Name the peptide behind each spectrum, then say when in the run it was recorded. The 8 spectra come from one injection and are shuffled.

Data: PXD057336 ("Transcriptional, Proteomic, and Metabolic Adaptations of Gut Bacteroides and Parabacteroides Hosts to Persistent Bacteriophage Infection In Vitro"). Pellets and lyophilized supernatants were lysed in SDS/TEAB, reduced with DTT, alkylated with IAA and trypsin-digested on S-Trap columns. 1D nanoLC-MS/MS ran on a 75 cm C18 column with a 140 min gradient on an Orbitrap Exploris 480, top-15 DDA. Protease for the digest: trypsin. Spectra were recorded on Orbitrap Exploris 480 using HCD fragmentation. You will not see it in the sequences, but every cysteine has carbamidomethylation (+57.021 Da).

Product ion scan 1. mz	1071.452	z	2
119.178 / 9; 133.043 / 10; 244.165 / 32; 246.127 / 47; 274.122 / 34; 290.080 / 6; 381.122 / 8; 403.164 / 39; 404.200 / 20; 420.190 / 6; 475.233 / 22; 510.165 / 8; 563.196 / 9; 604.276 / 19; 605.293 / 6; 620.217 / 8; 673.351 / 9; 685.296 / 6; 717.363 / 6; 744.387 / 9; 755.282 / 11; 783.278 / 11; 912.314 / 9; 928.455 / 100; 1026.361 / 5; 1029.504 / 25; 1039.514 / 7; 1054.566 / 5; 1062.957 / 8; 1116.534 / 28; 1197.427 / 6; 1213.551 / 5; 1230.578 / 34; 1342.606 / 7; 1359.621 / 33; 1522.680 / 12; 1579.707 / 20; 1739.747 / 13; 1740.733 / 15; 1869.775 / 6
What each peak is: y2 +PK = 244.17; y3 +C = 404.20; y4 +A = 475.23; y5 +E = 604.28; y6 +L = 717.36; y8 +PN = 928.46; y9 +T = 1029.50; y10 +S = 1116.53; y11 +N = 1230.58; y12 +E = 1359.62; y13 +Y = 1522.68; y14 +G = 1579.71; y15 +C = 1739.75; b2 +CL = 274.12; b3 +E = 403.16; b4 +C = 563.20; b5 +G = 620.22; b6 +Y = 783.28; b7 +E = 912.31; b8 +N = 1026.36; y11-NH3 = 1213.55; b10-NH3 = 1197.43; a1 = 133.04; a2 = 246.13; a6 = 755.28; int EC = 290.08; int CGY = 381.12; int ECGY = 510.17; int PNLEAC = 685.30
Best candidate: CLECGYENSTPNLEACPK
Est. probability: 0.99
RT (min): 59.0

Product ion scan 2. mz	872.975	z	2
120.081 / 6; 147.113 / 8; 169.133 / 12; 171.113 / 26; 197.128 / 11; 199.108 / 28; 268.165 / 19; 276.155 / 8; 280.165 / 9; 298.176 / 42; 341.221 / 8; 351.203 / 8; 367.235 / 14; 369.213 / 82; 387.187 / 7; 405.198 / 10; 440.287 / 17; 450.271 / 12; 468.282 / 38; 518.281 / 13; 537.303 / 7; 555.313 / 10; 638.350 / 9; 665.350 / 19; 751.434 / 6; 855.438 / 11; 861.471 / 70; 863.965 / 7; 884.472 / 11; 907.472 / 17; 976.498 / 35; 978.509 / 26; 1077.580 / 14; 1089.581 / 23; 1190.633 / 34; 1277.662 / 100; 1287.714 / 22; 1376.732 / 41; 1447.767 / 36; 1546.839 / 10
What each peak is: y1 +K = 147.11; y2 +E = 276.16; y3 +E = 405.20; y4 +I = 518.28; y5 +F = 665.35; y7 +PV = 861.47; y8 +D = 976.50; y9 +I = 1089.58; y10 +T = 1190.63; y11 +S = 1277.66; y12 +V = 1376.73; y13 +A = 1447.77; y14 +V = 1546.84; b2 +TP = 199.11; b3 +V = 298.18; b4 +A = 369.21; b5 +V = 468.28; b6 +S = 555.31; b9 +TID = 884.47; y3-H2O = 387.19; b3-H2O = 280.17; b4-H2O = 351.20; b5-H2O = 450.27; b6-H2O = 537.30; b7-H2O = 638.35; b8-H2O = 751.43; a2 = 171.11; a4 = 341.22; a5 = 440.29; prec-H2O²⁺ = 863.97; int PV-CO = 169.13; int PV = 197.13; int PVA = 268.17; int PVAV = 367.24; imm. F = 120.08
Best candidate: TPVAVSTIDPVFIEEK
Est. probability: 0.99
RT (min): 89.5

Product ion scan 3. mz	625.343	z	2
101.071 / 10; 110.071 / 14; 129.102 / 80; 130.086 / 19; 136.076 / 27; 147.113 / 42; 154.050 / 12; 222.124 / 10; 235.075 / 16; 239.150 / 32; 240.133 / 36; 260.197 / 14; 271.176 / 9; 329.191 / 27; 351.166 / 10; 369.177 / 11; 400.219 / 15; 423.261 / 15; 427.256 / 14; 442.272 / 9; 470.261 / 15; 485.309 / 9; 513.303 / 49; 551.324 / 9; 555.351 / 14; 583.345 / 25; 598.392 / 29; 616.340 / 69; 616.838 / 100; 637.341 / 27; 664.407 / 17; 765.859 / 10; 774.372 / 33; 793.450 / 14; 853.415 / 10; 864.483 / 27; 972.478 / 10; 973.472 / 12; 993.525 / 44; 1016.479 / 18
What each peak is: y1 +K = 147.11; y2 +I = 260.20; y3 +Y = 423.26; y4 +Q = 551.32; y5 +L = 664.41; y6 +E = 793.45; y7 +A = 864.48; y8 +E = 993.53; y1-H2O = 129.10; y1-NH3 = 130.09; b2-H2O = 239.15; b2-NH3 = 240.13; b3-NH3 = 369.18; b8-H2O = 972.48; b8-NH3 = 973.47; a1 = 101.07; prec-H2O²⁺ = 616.34; prec-NH3²⁺ = 616.84; imm. Y = 136.08
Best candidate: QKEAELQYIK
Est. probability: 0.99
RT (min): 43.0

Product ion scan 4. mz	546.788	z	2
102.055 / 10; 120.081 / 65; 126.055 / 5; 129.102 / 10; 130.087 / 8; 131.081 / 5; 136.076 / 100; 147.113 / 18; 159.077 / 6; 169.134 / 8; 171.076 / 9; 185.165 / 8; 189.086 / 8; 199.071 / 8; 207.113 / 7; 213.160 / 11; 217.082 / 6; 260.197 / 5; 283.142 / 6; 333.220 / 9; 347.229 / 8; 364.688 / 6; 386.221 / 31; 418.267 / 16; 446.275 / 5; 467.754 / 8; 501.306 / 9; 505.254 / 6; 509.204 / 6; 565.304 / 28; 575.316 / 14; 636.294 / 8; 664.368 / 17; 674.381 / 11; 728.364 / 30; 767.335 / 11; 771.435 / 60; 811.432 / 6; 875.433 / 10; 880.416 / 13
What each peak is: y4 = 446.28; y5 +E = 575.32; y6 +V = 674.38; y7 +P = 771.44; y7²⁺ = 386.22; y8²⁺ +Y = 467.75; b2 +SA = 159.08; a2 = 131.08; imm. E = 102.06; imm. Y = 136.08
Best candidate: SAYPVELGTR
Est. probability: 0.99
Probably co-isolated: ESFYM(ox)ASLK (2+), giving y1 = 147.11; b2 = 217.08; y2 = 260.20; y3 = 347.23; y4 = 418.27; y5 = 565.30; y6 = 728.36; y7 = 875.43
RT (min): 55.2

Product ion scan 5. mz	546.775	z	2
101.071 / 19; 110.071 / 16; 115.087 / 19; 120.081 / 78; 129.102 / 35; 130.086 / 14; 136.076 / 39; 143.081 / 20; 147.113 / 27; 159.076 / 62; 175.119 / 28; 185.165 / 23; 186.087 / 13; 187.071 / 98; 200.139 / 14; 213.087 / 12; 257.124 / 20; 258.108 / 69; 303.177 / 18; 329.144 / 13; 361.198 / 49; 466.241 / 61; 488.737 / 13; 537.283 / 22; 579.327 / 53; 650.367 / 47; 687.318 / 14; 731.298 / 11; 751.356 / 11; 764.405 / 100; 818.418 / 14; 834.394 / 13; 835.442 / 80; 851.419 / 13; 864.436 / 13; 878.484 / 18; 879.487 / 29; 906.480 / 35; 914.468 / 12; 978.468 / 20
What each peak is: y1 +R = 175.12; y3 +GA = 303.18; y4 +Y = 466.24; y5 +I = 579.33; y6 +A = 650.37; y7 +N = 764.41; y8 +A = 835.44; y9 +A = 906.48; b2 +DA = 187.07; b3 +A = 258.11; b4 +A = 329.14; y8-NH3 = 818.42; a2 = 159.08; int AA-CO = 115.09; int AA = 143.08; int AN = 186.09; int AAN = 257.12; imm. Y = 136.08
Best candidate: DAAANAIYGAR
Est. probability: 0.99
RT (min): 49.1

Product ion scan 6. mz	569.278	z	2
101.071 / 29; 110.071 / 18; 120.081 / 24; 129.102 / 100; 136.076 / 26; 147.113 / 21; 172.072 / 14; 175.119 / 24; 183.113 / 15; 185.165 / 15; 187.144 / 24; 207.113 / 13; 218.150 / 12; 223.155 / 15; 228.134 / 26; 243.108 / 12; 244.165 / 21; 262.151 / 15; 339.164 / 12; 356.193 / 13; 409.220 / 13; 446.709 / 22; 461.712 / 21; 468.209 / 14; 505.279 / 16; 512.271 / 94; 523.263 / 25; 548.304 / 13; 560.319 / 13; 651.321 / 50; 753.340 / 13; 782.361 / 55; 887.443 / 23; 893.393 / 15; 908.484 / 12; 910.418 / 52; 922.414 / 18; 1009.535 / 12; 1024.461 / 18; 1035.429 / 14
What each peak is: y1 +R = 175.12; y2 +S = 262.15; y3 +F = 409.22; y4 +N = 523.26; y5 +Q = 651.32; y6 +M = 782.36; y7 +Q = 910.42; y8 +N = 1024.46; b2 +LN = 228.13; b3 +Q = 356.19; y7-NH3 = 893.39; y7-H2O²⁺ = 446.71; b3-NH3 = 339.16; imm. Q = 101.07; imm. F = 120.08
Best candidate: LNQMQNFSR
Est. probability: 0.99
RT (min): 44.8

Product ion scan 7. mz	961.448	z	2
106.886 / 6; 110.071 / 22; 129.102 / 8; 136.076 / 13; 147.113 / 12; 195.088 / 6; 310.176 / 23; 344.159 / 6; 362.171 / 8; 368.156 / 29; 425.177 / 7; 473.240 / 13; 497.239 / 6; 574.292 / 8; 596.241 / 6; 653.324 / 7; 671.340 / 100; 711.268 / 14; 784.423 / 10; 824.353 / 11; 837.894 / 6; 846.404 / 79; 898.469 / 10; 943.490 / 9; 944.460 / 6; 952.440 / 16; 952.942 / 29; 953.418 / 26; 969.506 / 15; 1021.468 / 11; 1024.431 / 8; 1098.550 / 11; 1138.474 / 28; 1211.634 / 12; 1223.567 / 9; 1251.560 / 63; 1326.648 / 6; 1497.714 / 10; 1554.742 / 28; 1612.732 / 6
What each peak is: y1 +K = 147.11; y2 +Y = 310.18; y3 +Y = 473.24; y4 +T = 574.29; y5 +P = 671.34; y6 +I = 784.42; y7 +N = 898.47; y8 +A = 969.51; y9 +E = 1098.55; y10 +L = 1211.63; y11 +D = 1326.65; y13 +GN = 1497.71; y14 +G = 1554.74; y15²⁺ +H = 846.40; b3 +TEH = 368.16; b4 +G = 425.18; b6 +GN = 596.24; b7 +D = 711.27; b8 +L = 824.35; b10 +EA = 1024.43; b11 +N = 1138.47; b12 +I = 1251.56; b15 +PTY = 1612.73; y1-H2O = 129.10; y5-H2O = 653.32; y15-NH3²⁺ = 837.89; a12 = 1223.57; prec-H2O²⁺ = 952.44; prec-NH3²⁺ = 952.94; int HG = 195.09; int PTY-H2O = 344.16; int PTY = 362.17; imm. H = 110.07; imm. Y = 136.08
Best candidate: TEHGGNDLEANIPTYYK
Est. probability: 0.99
RT (min): 59.0

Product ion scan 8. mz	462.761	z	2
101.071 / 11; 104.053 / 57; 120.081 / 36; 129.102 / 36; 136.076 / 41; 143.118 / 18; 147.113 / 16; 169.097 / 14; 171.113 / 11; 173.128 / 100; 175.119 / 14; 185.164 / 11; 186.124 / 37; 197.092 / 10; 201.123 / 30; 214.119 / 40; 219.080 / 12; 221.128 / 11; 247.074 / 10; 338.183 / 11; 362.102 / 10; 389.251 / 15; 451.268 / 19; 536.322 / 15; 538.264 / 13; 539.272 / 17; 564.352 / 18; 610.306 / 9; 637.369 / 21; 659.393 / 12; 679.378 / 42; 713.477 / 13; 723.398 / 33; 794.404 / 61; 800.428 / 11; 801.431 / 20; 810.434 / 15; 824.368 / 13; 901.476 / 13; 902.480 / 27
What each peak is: y1 +R = 175.12; y3 +IT = 389.25; y5 +FT = 637.37; b2 +TV = 201.12; a2 = 173.13; imm. F = 120.08
Best candidate: TVSFTITR
Est. probability: 0.90
Probably co-isolated: MDDLIYR (2+), giving b2 = 247.07; y2 = 338.18; b3 = 362.10; y3 = 451.27; y4 = 564.35; y5 = 679.38; y6 = 794.40
RT (min): 57.5